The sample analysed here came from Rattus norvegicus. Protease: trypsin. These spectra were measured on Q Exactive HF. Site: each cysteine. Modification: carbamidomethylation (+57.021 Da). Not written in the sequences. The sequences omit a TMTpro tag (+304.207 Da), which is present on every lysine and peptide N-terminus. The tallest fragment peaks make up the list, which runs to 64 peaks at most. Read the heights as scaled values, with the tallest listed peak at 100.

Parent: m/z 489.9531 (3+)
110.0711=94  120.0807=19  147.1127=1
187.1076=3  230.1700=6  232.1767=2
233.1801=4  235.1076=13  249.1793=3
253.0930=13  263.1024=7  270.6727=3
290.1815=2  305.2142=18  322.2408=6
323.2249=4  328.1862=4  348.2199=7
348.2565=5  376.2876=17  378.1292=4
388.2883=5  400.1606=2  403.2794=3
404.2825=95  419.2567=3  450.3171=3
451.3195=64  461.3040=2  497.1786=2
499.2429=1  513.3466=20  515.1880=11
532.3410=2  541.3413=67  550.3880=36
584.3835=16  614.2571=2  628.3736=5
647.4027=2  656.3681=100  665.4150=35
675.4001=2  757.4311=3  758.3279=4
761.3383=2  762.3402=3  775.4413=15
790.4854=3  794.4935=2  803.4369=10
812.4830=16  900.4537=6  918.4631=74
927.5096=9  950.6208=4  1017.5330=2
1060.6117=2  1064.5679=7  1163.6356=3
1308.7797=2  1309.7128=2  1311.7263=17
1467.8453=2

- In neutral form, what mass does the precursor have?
  1466.837 Da; that is (m/z − 1.00728) times 3.

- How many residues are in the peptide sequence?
  7 residues long.

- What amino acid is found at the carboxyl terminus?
  Residue: lysine (K).

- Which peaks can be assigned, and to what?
  110.0711 [immonium H], 120.0807 [immonium F], 235.1076 [internal DF-28], 253.0930 [internal HD], 263.1024 [internal DF], 305.2142 [intact tag], 376.2876 [a(1)], 378.1292 [internal DFD], 400.1606 [internal HDF], 404.2825 [b(1)], 451.3195 [y(1)], 513.3466 [a(2)], 515.1880 [internal HDFD], 541.3413 [b(2)], 550.3880 [y(2)], 628.3736 [a(3)], 647.4027 [y(3)-18], 656.3681 [b(3)], 665.4150 [y(3)], 775.4413 [a(4)], 803.4369 [b(4)], 812.4830 [y(4)], 900.4537 [b(5)-18], 918.4631 [b(5)], 927.5096 [y(5)], 1017.5330 [b(6)], 1064.5679 [y(6)], 1467.8453 [precursor]

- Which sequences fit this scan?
  VHDFDVK
Confidence: near certain

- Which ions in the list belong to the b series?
  b1, b2, b3, b4, b5 and b6.